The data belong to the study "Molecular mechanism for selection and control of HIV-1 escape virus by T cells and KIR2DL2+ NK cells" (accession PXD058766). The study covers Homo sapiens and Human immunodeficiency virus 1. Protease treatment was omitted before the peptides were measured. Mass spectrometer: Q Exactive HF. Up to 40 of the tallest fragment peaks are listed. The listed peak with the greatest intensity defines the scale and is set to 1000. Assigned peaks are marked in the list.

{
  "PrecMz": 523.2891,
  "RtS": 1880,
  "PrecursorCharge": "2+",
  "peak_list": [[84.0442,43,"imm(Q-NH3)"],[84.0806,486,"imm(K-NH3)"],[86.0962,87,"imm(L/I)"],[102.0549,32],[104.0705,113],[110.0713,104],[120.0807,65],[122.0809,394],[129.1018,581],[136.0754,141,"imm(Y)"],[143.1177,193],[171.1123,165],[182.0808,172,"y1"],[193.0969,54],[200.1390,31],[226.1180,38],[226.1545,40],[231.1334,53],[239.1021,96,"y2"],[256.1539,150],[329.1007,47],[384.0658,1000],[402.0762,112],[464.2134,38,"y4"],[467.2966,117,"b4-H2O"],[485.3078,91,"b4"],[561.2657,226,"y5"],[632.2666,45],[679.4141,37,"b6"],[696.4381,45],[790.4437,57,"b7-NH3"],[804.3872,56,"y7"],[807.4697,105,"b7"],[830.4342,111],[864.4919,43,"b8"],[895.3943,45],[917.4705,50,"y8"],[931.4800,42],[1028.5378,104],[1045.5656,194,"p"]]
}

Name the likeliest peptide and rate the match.
  KLKDPPQGY [firm, 99%]

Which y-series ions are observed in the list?
y1, y2, y4, y5, y7 and y8.